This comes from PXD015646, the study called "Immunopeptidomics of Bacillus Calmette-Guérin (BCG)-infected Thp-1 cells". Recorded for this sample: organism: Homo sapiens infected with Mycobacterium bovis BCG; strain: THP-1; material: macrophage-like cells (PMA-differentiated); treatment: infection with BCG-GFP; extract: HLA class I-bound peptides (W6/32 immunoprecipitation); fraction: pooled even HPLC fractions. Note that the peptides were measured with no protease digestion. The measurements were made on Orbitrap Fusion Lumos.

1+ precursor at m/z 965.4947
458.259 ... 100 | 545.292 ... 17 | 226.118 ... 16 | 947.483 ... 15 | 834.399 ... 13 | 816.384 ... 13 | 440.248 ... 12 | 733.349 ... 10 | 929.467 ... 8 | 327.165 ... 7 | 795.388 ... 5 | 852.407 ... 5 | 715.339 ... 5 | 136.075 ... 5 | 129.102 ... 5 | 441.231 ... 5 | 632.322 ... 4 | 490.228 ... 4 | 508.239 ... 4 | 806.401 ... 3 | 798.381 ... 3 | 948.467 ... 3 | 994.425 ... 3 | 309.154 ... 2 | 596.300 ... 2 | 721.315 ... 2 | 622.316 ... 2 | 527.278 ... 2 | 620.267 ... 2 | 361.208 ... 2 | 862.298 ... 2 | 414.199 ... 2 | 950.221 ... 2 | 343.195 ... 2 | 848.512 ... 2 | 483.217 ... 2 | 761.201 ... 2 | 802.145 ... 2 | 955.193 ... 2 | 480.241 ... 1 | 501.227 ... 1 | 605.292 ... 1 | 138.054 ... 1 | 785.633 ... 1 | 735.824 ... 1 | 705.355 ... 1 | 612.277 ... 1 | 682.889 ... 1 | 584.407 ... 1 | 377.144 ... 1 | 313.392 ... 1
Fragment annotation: [(361.208, "y3"), (458.259, "y4"), (545.292, "y5"), (632.322, "y6"), (795.388, "y7"), (852.407, "y8"), (508.239, "b5"), (605.292, "b6"), (733.349, "b7"), (834.399, "b8"), (343.195, "y3-H2O"), (440.248, "y4-H2O"), (441.231, "y4-NH3"), (527.278, "y5-H2O"), (490.228, "b5-H2O"), (715.339, "b7-H2O"), (816.384, "b8-H2O"), (480.241, "a5"), (705.355, "a7"), (806.401, "a8"), (947.483, "p-H2O"), (948.467, "p-NH3"), (226.118, "int(PQ)"), (309.154, "int(PQT-H2O)"), (327.165, "int(PQT)"), (414.199, "int(SPQT)"), (136.075, "Y immonium")]
Leading candidate: IGYSSPQTL (0.99)
Calculated monoisotopic mass: 964.4866 Da
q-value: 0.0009